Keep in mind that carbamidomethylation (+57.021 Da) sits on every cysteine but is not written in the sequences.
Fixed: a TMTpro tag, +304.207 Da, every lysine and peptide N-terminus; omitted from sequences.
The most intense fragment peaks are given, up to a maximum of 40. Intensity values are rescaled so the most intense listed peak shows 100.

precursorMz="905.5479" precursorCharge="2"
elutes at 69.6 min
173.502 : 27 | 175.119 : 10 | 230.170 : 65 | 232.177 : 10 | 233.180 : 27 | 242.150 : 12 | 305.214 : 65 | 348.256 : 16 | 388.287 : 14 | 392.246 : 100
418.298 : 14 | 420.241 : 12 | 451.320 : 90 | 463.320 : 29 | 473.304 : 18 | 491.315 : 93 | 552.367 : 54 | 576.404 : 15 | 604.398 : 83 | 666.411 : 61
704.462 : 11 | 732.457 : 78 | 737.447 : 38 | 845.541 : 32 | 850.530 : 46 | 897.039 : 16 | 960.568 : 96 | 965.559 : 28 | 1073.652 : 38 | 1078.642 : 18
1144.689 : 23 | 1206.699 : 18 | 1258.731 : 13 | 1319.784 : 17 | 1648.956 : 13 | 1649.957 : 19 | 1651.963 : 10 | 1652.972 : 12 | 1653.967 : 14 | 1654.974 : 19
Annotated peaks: b1 at 392.25; b6 at 960.57; b2 at 491.32; y1 at 451.32; b3 at 604.40; b4 at 732.46; cleaved tag at 305.21; y3 at 666.41; y2 at 552.37; y5 at 850.53; y4 at 737.45; b7 at 1073.65; b5 at 845.54; a2 at 463.32; y6 at 965.56; b8 at 1144.69; b2-18 at 473.30; y7 at 1078.64; y8 at 1206.70; y9 at 1319.78; precursor-17^2+ at 897.04; a3 at 576.40; b9 at 1258.73; int IQ at 242.15; a4 at 704.46
Sequence: SVIQLDLANTK (confident)
Modifications: only the fixed ones | Elemental formula: C68[13C]14H142N16[15N]4O24 | Monoisotopic mass: 1809.0857 Da | Backbone bonds with an ion: 10 of 10 | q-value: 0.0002 | From protein: LARGE xylosyl- and glucuronyltransferase 1 (Large1, A0A0G2K618)

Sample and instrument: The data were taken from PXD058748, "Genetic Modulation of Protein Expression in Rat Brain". Species: Rattus norvegicus. Recorded for this sample: material: whole brain. Proteolysis: trypsin. The measurements used Orbitrap Fusion as the mass spectrometer and HCD for fragmentation.